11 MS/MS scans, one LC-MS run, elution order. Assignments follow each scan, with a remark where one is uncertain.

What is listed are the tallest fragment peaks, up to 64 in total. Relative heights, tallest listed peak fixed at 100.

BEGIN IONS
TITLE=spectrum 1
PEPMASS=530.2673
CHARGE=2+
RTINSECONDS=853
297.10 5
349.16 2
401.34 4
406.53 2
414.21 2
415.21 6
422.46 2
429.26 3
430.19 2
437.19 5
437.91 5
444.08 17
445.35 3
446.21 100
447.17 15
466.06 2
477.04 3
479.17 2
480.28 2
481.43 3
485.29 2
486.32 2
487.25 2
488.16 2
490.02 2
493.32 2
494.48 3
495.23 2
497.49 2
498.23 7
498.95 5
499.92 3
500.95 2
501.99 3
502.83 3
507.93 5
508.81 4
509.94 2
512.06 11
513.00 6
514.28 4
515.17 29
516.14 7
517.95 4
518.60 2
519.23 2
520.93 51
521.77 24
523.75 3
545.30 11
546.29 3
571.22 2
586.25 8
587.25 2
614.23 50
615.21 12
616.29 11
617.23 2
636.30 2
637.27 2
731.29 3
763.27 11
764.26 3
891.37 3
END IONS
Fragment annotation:
446.21: y4
520.93: parent-H2O(2+)
614.23: b6
515.17: b5
444.08: b4
447.17: y4 13C
615.21: b6 13C
545.30: y5
616.29: y6
763.27: y7
586.25: a6
516.14: b5 13C
498.23: b5-NH3
297.10: b3
429.26: y4-NH3
891.37: y8
546.29: y5 13C
764.26: y7 13C
349.16: y3
617.23: y6 13C
Suggested sequence: (+26.02)-AAQM(+15.99)AVPSSR
Match probability: 90%
Theoretical neutral mass: 1058.5179 Da

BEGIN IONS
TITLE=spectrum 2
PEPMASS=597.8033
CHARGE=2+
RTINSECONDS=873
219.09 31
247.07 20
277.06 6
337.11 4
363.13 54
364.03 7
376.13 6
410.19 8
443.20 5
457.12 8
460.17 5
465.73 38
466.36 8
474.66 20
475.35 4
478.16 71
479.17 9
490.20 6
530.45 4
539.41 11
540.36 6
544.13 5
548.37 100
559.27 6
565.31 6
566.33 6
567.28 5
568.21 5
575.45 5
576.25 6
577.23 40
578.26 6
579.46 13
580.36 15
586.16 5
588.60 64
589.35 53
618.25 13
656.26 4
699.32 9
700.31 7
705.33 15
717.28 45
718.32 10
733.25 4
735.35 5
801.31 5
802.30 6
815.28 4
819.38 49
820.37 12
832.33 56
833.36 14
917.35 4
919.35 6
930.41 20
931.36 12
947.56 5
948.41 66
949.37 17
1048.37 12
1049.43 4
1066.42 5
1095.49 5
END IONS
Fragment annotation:
548.37: y9(2+)
478.16: y4
948.41: y8
588.60: parent-H2O(2+)
832.33: b7
363.13: y3
819.38: y7
717.28: b6
577.23: y5
219.09: a2
247.07: b2
474.66: y8(2+)
930.41: y8-H2O
949.37: y8 13C
705.33: y6
833.36: b7 13C
618.25: b5
820.37: y7 13C
1048.37: b9
539.41: y9-H2O(2+)
718.32: b6 13C
699.32: b6-H2O
479.17: y4 13C
410.19: y7(2+)
364.03: y3 13C
578.26: y5 13C
802.30: y7-NH3
490.20: b4
919.35: b8
376.13: b3
559.27: y5-H2O
801.31: y7-H2O
1095.49: y9
1049.43: b9 13C
815.28: b7-NH3
Suggested sequence: VFENKVN(+0.98)SEK
Match probability: 99%
Theoretical neutral mass: 1193.5928 Da

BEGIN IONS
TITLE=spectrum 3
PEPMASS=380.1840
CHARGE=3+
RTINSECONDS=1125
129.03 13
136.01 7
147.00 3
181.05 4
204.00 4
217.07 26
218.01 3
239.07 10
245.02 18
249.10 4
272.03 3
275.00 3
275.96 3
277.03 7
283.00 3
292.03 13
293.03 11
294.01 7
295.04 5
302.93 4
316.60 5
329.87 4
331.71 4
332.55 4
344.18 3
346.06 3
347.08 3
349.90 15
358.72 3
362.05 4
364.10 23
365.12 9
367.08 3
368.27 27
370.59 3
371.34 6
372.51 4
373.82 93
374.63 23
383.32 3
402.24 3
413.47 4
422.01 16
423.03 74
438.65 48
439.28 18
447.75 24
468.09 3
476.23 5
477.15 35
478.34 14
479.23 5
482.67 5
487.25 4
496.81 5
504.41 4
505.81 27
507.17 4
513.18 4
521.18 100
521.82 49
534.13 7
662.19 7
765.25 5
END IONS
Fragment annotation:
521.18: y8(2+)
438.65: y7-H2O(2+)
477.15: y4
217.07: a2
447.75: y7(2+)
364.10: y3
245.02: b2
478.34: y4 13C
129.03: y1-H2O
239.07: y4(2+)
534.13: b4
662.19: b5
765.25: y6
204.00: y2
331.71: b5(2+)
147.00: y1
468.09: b7(2+)
Suggested sequence: PFEC(+57.02)KIC(+57.02)GK
Match probability: 70%
Runners-up: PFKC(+57.02)EIC(+57.02)GK (confidence 30%)
More than one peptide fits the precursor and some of the fragments.

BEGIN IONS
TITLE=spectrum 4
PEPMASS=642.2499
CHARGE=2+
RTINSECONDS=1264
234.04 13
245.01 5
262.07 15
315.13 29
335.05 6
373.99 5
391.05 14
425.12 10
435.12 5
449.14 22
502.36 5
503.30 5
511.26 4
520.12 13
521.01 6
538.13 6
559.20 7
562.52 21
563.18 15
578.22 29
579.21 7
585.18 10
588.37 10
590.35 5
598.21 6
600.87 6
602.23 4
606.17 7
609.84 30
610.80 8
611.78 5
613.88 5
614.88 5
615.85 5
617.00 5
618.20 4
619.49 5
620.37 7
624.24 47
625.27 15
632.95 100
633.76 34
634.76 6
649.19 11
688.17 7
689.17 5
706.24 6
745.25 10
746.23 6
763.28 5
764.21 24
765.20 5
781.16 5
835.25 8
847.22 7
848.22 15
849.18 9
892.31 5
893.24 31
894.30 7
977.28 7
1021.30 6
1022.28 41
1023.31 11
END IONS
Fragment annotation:
632.95: parent-H2O(2+)
1022.28: y8
893.24: y7
578.22: y4
764.21: y6
449.14: y3
262.07: b2
391.05: b3
520.12: b4
234.04: a2
1023.31: y8 13C
649.19: y5
585.18: y9(2+)
835.25: b7
579.21: y4 13C
894.30: y7 13C
688.17: b6-H2O
335.05: y2
706.24: b6
245.01: b2-NH3
373.99: b3-NH3
765.20: y6 13C
Suggested sequence: NFEEN(+0.98)AENC(+57.02)R
Match probability: 98%
Theoretical neutral mass: 1282.4884 Da

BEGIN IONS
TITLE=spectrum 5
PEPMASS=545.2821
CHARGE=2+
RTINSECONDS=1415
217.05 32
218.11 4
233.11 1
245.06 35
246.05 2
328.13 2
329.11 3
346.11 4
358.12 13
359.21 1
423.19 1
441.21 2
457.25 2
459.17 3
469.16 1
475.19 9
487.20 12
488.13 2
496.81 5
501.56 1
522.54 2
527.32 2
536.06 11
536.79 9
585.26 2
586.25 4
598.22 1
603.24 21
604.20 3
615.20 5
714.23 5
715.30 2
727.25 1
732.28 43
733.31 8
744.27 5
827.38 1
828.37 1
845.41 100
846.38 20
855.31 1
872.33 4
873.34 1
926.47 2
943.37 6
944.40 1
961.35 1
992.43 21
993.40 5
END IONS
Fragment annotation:
845.41: y7
732.28: y6
245.06: b2
217.05: a2
992.43: y8
603.24: y5
846.38: y7 13C
358.12: b3
487.20: b4
536.06: parent-H2O(2+)
475.19: y4
733.31: y6 13C
943.37: b8
993.40: y8 13C
496.81: y8(2+)
615.20: b5
714.23: y6-H2O
744.27: b6
586.25: y5-NH3
218.11: y2
872.33: b7
346.11: y3
604.20: y5 13C
329.11: y3-NH3
459.17: a4
328.13: y3-H2O
585.26: y5-H2O
488.13: b4 13C
944.40: b8 13C
359.21: b3 13C
873.34: b7 13C
Suggested sequence: PFLEQEQAK
Match probability: 99%
Theoretical neutral mass: 1088.5502 Da

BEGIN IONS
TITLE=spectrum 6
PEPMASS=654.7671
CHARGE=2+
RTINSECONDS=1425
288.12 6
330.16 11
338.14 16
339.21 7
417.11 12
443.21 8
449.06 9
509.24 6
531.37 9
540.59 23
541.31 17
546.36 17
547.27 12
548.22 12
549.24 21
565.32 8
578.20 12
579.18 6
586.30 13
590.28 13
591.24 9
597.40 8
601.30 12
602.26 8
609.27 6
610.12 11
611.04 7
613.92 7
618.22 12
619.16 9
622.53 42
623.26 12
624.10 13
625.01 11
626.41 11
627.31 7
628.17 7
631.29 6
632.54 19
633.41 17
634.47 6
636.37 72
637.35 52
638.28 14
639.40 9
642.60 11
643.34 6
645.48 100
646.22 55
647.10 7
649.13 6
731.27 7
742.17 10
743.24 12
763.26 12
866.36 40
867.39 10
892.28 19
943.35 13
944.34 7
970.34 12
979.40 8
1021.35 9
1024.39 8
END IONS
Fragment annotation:
645.48: parent-H2O(2+)
892.28: y7
417.11: b3
763.26: y6
578.20: y4
449.06: y3
1021.35: y8
731.27: b6
649.13: y5
631.29: y5-H2O
288.12: b2
Suggested sequence: (+26.02)-NFEENAENC(+57.02)R
Match probability: 85%
Theoretical neutral mass: 1307.5201 Da

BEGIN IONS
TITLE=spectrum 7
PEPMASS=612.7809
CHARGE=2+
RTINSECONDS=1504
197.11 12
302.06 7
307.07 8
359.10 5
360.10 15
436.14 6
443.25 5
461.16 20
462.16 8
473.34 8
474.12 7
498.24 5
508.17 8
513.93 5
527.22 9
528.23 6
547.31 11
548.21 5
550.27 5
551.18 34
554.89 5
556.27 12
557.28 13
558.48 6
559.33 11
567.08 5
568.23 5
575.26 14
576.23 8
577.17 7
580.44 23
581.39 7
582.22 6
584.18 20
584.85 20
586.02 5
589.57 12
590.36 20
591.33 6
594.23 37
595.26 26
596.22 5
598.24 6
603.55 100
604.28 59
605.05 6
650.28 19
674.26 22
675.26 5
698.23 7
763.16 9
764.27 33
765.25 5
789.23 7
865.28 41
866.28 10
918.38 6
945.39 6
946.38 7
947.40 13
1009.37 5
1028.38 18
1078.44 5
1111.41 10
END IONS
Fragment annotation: no assignments
Suggested sequence: no reliable match

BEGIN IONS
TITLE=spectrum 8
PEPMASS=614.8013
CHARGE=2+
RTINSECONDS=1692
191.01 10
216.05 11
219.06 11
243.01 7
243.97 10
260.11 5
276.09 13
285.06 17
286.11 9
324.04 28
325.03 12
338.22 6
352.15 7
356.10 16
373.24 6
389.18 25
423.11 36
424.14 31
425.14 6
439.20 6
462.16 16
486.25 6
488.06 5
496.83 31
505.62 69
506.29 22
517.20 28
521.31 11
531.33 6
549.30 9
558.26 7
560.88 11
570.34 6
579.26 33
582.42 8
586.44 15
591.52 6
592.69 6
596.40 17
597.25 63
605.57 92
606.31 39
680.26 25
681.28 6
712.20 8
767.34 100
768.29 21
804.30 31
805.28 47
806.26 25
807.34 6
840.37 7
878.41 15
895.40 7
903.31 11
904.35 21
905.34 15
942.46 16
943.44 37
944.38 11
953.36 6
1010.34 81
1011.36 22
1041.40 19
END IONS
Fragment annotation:
767.34: y6
605.57: parent-H2O(2+)
1010.34: y8
505.62: y8(2+)
579.26: y9(2+)
517.20: y4
680.26: y5
389.18: y3
1011.36: y8 13C
768.29: y6 13C
462.16: b4
276.09: y2
219.06: b2
191.01: a2
712.20: b6
895.40: y7
840.37: b7
953.36: b8
439.20: y7-H2O(2+)
681.28: y5 13C
Suggested sequence: AFN(+0.98)QSYQLTR
Match probability: 95%
Theoretical neutral mass: 1227.5884 Da

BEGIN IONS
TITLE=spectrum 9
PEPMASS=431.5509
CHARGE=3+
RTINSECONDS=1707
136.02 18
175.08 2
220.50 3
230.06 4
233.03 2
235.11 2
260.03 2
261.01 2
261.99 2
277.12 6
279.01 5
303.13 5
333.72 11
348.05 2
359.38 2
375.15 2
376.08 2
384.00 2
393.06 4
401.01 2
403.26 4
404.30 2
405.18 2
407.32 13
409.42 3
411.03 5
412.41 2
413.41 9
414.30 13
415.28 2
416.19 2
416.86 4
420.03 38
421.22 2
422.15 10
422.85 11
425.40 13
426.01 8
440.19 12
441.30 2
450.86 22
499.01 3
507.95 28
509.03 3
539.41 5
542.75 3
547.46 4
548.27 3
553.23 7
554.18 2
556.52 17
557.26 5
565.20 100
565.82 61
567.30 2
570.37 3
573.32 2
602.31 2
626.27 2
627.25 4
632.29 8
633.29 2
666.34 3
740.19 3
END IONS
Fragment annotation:
565.20: y9(2+)
507.95: y8(2+)
450.86: y7(2+)
136.02: immonium Y
425.40: parent-H2O(3+)
407.32: y6(2+)
440.19: y3
333.72: y5(2+)
422.15: y3-H2O
553.23: y4
277.12: y4(2+)
303.13: y2
279.01: b2
393.06: b3
627.25: b5
740.19: b6
666.34: y5
441.30: y3 13C
554.18: y4 13C
Suggested sequence: YN(+0.98)NSFILHQR
Match probability: 90%
Runners-up: YNN(+0.98)SFILHQR (confidence 5%)
The peaks do not settle the modification site.
Theoretical neutral mass: 1291.6309 Da

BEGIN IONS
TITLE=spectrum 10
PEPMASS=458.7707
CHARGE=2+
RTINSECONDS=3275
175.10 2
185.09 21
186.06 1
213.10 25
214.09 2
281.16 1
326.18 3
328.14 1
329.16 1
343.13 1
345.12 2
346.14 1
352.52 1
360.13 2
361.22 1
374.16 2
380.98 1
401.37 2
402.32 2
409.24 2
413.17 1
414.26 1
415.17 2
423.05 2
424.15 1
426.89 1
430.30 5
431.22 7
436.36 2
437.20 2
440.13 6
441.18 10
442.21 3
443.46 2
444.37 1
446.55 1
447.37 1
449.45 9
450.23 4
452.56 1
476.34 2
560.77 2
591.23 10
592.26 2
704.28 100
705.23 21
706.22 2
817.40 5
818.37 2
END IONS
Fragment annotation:
704.28: y6
213.10: b2
705.23: y6 13C
185.09: a2
591.23: y5
441.18: b4
449.45: parent-H2O(2+)
817.40: y7
326.18: b3
442.21: b4 13C
592.26: y5 13C
409.24: y7(2+)
476.34: y4
818.37: y7 13C
Suggested sequence: VLLDDLTK
Match probability: 90%
Theoretical neutral mass: 915.5277 Da

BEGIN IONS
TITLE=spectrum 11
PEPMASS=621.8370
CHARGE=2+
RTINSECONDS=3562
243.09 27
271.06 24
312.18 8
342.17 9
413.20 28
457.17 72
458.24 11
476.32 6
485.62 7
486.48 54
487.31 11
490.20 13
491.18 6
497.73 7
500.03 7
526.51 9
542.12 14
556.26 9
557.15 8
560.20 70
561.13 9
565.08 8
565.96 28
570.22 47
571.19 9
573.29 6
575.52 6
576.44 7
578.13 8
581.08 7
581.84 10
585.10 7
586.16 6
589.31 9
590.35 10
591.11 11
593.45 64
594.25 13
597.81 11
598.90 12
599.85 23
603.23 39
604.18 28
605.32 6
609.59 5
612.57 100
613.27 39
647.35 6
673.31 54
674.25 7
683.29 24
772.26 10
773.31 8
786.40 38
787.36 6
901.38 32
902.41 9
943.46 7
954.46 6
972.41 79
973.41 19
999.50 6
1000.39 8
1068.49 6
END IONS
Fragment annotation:
612.57: parent-H2O(2+)
972.41: y8
457.17: b4
560.20: y4
673.31: y5
570.22: b5
786.40: y6
901.38: y7
413.20: y3
243.09: a2
683.29: b6
271.06: b2
973.41: y8 13C
458.24: b4 13C
571.19: b5 13C
561.13: y4 13C
902.41: y7 13C
342.17: b3
312.18: y2
674.25: y5 13C
787.36: y6 13C
954.46: y8-H2O
Suggested sequence: (+26.02)-MLADLLFTHR
Match probability: 60%

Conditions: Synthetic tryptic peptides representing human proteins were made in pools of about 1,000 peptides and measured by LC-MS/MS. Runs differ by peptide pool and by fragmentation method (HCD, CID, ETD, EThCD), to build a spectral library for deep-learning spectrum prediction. Data were collected with CID fragmentation on Orbitrap Fusion ETD. Expect fragment mass errors of up to 0.5 m/z. Material: synthetic peptides.